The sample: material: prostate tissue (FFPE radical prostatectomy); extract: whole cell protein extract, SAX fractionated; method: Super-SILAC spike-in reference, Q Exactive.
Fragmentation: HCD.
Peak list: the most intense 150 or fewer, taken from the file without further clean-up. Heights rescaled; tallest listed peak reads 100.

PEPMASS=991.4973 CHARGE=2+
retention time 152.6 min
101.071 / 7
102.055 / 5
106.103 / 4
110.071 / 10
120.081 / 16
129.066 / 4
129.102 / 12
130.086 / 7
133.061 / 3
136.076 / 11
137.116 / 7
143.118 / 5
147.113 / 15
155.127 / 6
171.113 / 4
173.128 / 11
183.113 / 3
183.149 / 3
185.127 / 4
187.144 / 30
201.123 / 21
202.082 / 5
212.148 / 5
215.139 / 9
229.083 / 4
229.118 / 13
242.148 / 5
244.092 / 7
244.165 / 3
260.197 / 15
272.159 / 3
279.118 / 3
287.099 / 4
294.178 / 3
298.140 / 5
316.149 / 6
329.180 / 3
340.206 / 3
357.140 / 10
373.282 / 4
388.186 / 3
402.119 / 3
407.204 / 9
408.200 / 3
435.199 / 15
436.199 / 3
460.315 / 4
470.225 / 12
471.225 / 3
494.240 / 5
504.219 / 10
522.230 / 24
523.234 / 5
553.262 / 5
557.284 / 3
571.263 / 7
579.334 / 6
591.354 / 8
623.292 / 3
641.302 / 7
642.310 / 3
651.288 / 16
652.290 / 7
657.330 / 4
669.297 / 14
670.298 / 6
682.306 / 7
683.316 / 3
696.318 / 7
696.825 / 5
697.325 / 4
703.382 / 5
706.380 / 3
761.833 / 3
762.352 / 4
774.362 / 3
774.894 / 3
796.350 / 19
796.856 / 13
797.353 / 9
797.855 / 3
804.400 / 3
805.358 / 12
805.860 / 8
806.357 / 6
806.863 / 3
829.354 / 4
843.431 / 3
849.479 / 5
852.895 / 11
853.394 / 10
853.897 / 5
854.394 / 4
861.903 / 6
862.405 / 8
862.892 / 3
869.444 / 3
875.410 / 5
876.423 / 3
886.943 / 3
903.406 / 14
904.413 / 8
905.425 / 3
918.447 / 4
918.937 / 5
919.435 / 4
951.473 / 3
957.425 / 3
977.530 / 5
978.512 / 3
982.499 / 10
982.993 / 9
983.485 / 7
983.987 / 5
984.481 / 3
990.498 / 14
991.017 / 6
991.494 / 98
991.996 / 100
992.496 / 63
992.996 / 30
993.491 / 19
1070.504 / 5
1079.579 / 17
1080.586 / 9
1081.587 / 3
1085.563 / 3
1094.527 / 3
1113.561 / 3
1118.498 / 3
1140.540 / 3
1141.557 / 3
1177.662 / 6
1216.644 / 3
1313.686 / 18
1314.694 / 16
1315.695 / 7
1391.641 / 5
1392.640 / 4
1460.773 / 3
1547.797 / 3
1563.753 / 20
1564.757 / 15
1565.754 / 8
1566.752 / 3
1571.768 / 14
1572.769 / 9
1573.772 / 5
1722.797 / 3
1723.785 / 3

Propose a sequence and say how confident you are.
* [-17.0265]-QVSHSFPHPLYDMSLLK (0.99)

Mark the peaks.
101.071: immonium Q; 110.071: immonium H; 120.081: immonium F; 129.102: y1-H2O; 130.086: y1-NH3; 136.076: immonium Y; 147.113: y1; 173.128: SL-CO internal; 183.113: a2; 201.123: SL internal; 260.197: y2; 298.140: b3; 373.282: y3; 407.204: a4; 435.199: b4; 436.199: b4 M+1; 460.315: y4; 494.240: a5; 504.219: b5-H2O; 522.230: b5; 523.234: b5 M+1; 557.284: b10^2; 591.354: y5; 641.302: a6; 642.310: a6 M+1; 651.288: b6-H2O; 652.290: b6-H2O M+1; 669.297: b6; 670.298: b6 M+1; 696.318: b12^2; 696.825: b12^2 M+1; 697.325: b12^2 M+2; 706.380: y6; 761.833: b13^2; 796.350: b14-H2O^2; 796.856: b14-H2O^2 M+1; 797.353: b14-H2O^2 M+2; 797.855: b14-H2O^2 M+3; 805.358: b14^2; 805.860: b14^2 M+1; 806.357: b14^2 M+2; 806.863: b14^2 M+3; 852.895: b15-H2O^2; 853.394: b15-H2O^2 M+1; 853.897: b15-H2O^2 M+2; 854.394: b15-H2O^2 M+3; 861.903: b15^2; 862.405: b15^2 M+1; 869.444: y7; 903.406: b8; 904.413: b8 M+1; 918.447: b16^2; 982.499: parent-H2O^2; 982.993: parent-H2O^2 M+1; 991.494: parent^2; 991.996: parent^2 M+1; 992.496: parent^2 M+2; 992.996: parent^2 M+3; 1079.579: y9; 1080.586: y9 M+1; 1081.587: y9 M+2; 1113.561: b10; 1216.644: y10; 1313.686: y11; 1314.694: y11 M+1; 1315.695: y11 M+2; 1391.641: b12; 1392.640: b12 M+1; 1460.773: y12; 1547.797: y13; 1722.797: b15